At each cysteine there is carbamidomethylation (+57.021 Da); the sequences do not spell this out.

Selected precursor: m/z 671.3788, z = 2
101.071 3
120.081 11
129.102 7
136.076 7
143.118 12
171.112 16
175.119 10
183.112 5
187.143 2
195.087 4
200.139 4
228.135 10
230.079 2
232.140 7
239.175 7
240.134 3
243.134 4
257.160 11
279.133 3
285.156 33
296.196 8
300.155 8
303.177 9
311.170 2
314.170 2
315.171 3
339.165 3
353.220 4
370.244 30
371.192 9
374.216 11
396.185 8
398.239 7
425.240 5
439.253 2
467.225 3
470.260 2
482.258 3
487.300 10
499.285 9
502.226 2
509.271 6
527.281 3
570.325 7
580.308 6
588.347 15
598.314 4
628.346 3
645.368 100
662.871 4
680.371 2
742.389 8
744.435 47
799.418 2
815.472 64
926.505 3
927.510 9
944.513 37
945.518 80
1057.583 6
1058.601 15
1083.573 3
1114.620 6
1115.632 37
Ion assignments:
645.368,y7
815.472,y9
744.435,y8
944.513,y10
285.156,b4
370.244,a5
171.112,int. GI
588.347,y6
143.118,int. GI-CO
374.216,y4
257.160,a4
175.119,y1
228.135,b3
487.300,y5
303.177,y3
371.192,int. GLEA
499.285,a6
300.155,int. GLE
232.140,y2
570.325,a7
398.239,b5
580.308,b7-H2O
1114.620,y12
509.271,b6-H2O
200.139,a3
662.871,precursor-NH3^2
598.314,b7
243.134,int. LE
527.281,b6
926.505,y10-H2O
628.346,y7-NH3
314.170,int. LEA
Proposed peptide: GGIGLEAVGTLAAGR [99%]
PTMs: none
Formula: C57H100N18O19
Calculated monoisotopic mass: 1340.7412 Da
Bond coverage: 12 of 14
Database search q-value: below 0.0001
Source protein: KTI12 protein (SMACR_02247, A0A8S8ZEA6)
Protein positions: 385-399
Order taken from the database: G1-I3

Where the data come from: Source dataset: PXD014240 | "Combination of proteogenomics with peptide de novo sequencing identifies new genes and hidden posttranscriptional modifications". The biological material was derived from Sordaria macrospora. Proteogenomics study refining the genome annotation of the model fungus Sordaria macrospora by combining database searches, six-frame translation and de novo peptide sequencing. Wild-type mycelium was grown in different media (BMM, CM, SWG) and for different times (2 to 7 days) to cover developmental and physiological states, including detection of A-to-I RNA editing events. Experimental condition: strain: R19027 (wild type); genotype: wild type; genome: PRJNA391581; material: mycelium; time: 7 days; medium: BMM liquid medium; method: trypsin digestion, pH 8. Cleavage enzyme: trypsin.